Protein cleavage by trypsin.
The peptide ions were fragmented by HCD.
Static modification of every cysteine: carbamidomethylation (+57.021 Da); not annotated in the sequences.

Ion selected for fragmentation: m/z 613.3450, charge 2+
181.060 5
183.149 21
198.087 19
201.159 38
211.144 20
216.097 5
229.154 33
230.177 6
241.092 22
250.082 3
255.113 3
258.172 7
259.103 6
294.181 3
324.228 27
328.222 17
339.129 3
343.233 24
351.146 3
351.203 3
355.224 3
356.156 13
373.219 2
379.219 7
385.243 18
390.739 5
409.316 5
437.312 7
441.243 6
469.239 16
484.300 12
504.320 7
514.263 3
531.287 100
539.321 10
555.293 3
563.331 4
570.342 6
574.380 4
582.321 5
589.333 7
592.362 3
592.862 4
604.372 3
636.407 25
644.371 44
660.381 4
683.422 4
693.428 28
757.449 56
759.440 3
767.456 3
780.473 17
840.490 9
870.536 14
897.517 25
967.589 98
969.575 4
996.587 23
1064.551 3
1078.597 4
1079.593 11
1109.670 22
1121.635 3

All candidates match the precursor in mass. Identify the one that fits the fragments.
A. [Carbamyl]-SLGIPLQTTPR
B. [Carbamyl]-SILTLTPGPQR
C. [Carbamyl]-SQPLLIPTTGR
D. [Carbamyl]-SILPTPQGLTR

[Carbamyl]-SQPLLIPTTGR, choice C.

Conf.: very strong, 99%
Identified fragments: 183.149 (int PL-CO), 211.144 (int PL), 241.092 (b2-H2O), 259.103 (b2), 324.228 (int PLL), 339.129 (b3-NH3), 356.156 (b3), 437.312 (int PLLI), 441.243 (a4), 469.239 (b4), 484.300 (y9++), 514.263 (y5-NH3), 531.287 (y5), 539.321 (y10-H2O++), 582.321 (b5), 644.371 (y6), 757.449 (y7), 870.536 (y8), 967.589 (y9)